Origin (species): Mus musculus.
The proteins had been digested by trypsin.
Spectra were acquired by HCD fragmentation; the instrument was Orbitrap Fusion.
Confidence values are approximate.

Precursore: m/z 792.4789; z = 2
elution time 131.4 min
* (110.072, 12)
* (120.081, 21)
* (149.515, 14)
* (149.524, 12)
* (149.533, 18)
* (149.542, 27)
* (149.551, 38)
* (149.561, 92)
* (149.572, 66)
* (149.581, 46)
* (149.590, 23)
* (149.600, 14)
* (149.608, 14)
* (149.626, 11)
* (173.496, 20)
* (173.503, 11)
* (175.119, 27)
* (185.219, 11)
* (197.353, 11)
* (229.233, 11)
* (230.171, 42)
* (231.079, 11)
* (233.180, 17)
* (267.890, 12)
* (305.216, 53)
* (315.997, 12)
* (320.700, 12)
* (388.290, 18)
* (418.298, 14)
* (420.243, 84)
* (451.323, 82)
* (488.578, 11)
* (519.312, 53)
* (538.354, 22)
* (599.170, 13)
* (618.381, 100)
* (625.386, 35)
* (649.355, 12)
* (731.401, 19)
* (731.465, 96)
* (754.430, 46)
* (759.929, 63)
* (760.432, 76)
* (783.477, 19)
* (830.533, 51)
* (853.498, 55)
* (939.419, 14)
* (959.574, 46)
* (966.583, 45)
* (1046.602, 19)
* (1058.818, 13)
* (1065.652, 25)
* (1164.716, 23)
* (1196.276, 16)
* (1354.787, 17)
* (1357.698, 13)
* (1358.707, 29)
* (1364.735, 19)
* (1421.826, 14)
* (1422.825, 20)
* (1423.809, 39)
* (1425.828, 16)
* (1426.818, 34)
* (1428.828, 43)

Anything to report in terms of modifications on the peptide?
Yes, modified as follows: a TMTpro tag on the N-terminus and a TMTpro tag on K9.

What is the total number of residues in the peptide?
Its length is 9 residues.

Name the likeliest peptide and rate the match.
  [+304.2071]-DVVIVESSK[+304.2071], near certain

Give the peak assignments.
451.323: y1, 538.354: y2, 625.386: y3, 754.430: y4, 853.498: y5, 966.583: y6, 1065.652: y7, 1164.716: y8, 420.243: b1, 519.312: b2, 618.381: b3, 731.465: b4, 830.533: b5, 959.574: b6, 1046.602: b7, 783.477: prec-H2O²⁺, 305.216: cleaved tag